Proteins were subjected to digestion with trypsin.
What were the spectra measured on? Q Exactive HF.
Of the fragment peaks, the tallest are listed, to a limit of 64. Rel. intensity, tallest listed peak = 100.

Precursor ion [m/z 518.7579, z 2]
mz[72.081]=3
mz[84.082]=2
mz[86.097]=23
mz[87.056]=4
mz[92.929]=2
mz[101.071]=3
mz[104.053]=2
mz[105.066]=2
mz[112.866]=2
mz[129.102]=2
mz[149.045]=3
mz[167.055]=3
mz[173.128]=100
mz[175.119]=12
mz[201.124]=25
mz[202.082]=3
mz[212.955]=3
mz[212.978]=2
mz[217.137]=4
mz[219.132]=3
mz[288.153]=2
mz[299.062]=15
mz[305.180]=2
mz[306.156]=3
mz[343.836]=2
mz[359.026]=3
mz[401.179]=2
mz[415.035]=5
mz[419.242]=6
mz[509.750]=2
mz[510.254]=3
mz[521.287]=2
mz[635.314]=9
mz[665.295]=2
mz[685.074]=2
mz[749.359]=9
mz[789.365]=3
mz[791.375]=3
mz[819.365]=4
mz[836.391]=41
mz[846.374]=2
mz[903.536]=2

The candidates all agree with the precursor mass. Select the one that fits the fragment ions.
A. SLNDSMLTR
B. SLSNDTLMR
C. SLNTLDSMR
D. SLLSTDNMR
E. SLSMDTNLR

(B)
Number of matched b and y ions: 3 for A, 8 for B, 4 for C, 4 for D and 5 for E.

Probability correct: 0.99
Peak labels: {"immonium L/I": 86.097, "immonium N": 87.056, "immonium M": 104.053, "a2": 173.128, "y1": 175.119, "b2": 201.124, "internal SN": 202.082, "b3": 288.153, "y2": 306.156, "y3": 419.242, "p-H2O²⁺": 509.750, "y5": 635.314, "y6": 749.359, "y7-NH3": 819.365, "y7": 836.391}